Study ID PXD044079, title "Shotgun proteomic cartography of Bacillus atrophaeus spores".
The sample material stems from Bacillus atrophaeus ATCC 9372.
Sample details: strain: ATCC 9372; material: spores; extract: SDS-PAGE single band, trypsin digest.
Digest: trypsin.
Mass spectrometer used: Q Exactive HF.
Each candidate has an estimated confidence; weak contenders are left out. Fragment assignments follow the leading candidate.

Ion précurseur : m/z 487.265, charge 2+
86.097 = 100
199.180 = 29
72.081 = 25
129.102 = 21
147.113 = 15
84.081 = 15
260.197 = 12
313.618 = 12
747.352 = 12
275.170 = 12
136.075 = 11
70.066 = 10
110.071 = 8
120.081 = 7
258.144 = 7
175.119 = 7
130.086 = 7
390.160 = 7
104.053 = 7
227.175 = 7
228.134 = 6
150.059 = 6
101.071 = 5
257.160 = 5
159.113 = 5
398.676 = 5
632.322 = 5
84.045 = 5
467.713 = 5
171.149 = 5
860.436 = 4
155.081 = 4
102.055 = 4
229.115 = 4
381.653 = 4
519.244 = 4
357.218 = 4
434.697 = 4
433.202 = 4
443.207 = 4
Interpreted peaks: y1 +K at 147.113 | y2 +Q at 275.170 | y4 +ED at 519.244 | y5 +L at 632.322 | y6 +D at 747.352 | y7 +L at 860.436 | b2 +LL at 227.175 | y1-H2O at 129.102 | y1-NH3 at 130.086 | y2-H2O at 257.160 | y2-NH3 at 258.144 | a2 at 199.180 | Imm-E-H2O at 84.045 | Imm-K-NH3 at 84.081 | Imm-L/I at 86.097 | Imm-Q at 101.071 | Imm-E at 102.055
Ranking: {"LLDLEDQK": 0.99}
Mods: none; Molecular formula: C42H72N10O16; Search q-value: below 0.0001; From protein: Ribonuclease (BATR1942_07150, A0ABM5LWV3); Residues the ladder does not order: E5-D6